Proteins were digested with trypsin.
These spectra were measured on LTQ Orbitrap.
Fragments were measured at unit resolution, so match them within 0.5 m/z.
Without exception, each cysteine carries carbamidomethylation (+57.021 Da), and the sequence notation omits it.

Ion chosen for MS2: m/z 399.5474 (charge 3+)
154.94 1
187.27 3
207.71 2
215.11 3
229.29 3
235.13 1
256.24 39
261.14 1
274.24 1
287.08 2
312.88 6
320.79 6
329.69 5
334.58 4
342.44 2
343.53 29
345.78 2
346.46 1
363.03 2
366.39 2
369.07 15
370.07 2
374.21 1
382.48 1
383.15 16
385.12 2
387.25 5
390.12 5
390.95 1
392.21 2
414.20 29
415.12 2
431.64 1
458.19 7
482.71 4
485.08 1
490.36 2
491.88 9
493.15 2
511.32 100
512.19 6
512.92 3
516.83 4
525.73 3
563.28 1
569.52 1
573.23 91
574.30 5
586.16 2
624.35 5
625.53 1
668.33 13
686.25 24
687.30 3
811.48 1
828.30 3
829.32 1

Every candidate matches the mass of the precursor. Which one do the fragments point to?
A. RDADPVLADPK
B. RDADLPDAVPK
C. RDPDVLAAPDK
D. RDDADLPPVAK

It's D: RDDADLPPVAK. The b and y ions that match come to 5 for A, 10 for B, 4 for C and 17 for D.

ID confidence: 0.99
Explained peaks:
m/z 414.20: y4
m/z 511.32: y5
m/z 256.24: y5++
m/z 624.35: y6
m/z 312.88: y6++
m/z 387.25: b3
m/z 458.19: b4
m/z 573.23: b5
m/z 287.08: b5++
m/z 686.25: b6
m/z 343.53: b6++
m/z 392.21: b7++
m/z 525.73: b10++
m/z 369.07: b3-H2O
m/z 668.33: b6-H2O
m/z 383.15: b7-H2O++
m/z 516.83: b10-H2O++
m/z 370.07: b3-H2O iso1
m/z 415.12: y4 iso1
m/z 512.19: y5 iso1
m/z 574.30: b5 iso1
m/z 625.53: y6 iso1
m/z 687.30: b6 iso1